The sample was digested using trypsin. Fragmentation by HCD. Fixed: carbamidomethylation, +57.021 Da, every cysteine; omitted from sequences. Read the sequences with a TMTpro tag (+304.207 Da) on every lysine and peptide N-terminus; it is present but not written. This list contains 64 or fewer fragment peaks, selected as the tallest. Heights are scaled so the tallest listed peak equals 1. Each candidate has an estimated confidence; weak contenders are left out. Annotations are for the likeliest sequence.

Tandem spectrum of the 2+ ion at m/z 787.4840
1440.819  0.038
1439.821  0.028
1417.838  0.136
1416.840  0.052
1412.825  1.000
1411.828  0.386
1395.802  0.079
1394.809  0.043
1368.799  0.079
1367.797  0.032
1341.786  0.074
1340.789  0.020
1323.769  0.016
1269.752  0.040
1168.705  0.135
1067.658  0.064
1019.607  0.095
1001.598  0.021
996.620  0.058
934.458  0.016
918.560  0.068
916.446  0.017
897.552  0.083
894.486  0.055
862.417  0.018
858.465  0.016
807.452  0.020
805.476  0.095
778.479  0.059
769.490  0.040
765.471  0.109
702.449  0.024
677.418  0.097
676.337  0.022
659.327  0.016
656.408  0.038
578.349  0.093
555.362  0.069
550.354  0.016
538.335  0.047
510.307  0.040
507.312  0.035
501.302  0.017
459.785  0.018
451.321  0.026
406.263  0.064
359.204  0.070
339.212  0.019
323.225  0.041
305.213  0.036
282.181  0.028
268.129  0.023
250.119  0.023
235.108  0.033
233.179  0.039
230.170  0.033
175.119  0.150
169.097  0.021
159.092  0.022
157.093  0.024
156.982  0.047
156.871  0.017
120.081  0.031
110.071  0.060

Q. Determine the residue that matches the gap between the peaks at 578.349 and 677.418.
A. Taking the difference yields 99.069, in agreement with valine (V), residue mass 99.068.

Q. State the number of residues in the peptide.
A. 12 residues long.

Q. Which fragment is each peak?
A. 175.119 = y1 +R, 555.362 = y5, 656.408 = y6 +T, 769.490 = y7 +L, 897.552 = y8 +Q, 996.620 = y9 +V, 1067.658 = y10 +A, 1168.705 = y11 +T, 406.263 = b1 +T, 507.312 = b2 +T, 578.349 = b3 +A, 677.418 = b4 +V, 805.476 = b5 +Q, 918.560 = b6 +L, 1019.607 = b7 +T, 538.335 = y5-17, 1001.598 = b7-18, 550.354 = a3, 778.479 = precursor-18(2+), 282.181 = int(PAL), 305.213 = tag ion

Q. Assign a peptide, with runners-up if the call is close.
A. TTAVQLTPALVR, high, 99%

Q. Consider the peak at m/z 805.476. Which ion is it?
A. You are looking at b5 at m/z 805.476, which corresponds to the first 5 residues (TTAVQ), charge 1+.